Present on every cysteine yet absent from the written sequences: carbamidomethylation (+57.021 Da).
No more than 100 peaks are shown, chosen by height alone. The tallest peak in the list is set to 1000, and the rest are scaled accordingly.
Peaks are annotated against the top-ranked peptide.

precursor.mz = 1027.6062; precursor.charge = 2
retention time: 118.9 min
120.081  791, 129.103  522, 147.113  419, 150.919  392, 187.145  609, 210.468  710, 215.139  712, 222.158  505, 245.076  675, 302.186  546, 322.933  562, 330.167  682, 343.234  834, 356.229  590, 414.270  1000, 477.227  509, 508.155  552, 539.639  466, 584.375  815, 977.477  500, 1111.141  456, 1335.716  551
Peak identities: none
Matches: none found
Precursor neutral mass: 2053.198 Da

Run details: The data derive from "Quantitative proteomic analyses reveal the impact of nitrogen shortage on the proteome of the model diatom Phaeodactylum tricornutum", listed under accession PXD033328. Material from Phaeodactylum tricornutum was analysed. The sample: strain: Pt1 CCMP2561; material: cells; time: 7 days. Proteins were cut into peptides with trypsin. Fragmentation: HCD; instrument: Q Exactive HF.